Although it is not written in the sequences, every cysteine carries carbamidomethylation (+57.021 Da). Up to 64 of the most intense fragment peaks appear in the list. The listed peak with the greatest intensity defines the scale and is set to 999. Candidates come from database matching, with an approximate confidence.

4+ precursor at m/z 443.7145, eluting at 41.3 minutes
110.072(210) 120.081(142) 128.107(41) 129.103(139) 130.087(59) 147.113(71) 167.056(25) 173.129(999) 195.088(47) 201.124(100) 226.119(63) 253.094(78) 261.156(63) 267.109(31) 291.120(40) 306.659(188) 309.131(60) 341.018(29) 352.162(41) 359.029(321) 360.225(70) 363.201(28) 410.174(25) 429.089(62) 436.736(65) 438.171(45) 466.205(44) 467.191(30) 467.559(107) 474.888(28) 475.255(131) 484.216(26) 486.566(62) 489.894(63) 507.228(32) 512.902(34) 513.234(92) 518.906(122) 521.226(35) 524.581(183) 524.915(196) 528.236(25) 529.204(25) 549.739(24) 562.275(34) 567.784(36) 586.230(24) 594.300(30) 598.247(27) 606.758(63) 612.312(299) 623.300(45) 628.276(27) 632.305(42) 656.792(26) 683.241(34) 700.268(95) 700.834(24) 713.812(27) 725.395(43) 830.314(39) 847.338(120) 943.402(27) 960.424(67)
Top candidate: SLNGHEFDFIHDVNK (99%)
PTMs: none | Formula: C79H114N22O25 | Mass error: -2.1 ppm | Cleavages seen: 13 of 14 | Protein match: Lactadherin (MFGE8, Q08431) | Location: 163-177 | Organism: Homo sapiens | Observed mass: 1770.829 Da | Order not shown by the fragments: F7-D8
What each peak is:
ion	m/z
a2	173.129
y5	612.312
Imm-H	110.072
y13+++ iso1	524.915
y5++	306.659
y13+++	524.581
Imm-F	120.081
y1-H2O	129.103
y4	475.255
y11+++	467.559
b2	201.124
HD internal	253.094
y1	147.113
y3	360.225
y7++	436.736
y2	261.156
y12+++	486.566
NGH internal	309.131
y1-NH3	130.087
GH internal	195.088
NGHE internal	438.171
y10-H2O++	623.300
HDVN internal	466.205
y6	725.395
y10++	632.305
HDV internal	352.162
y9++	567.784
y14+++	562.275
HE internal	267.109
y5-H2O	594.300
y6++	363.201
HEFD internal	529.204
FDF internal	410.174
y11++	700.834

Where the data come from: Species: Homo sapiens. Peptides were fragmented with HCD.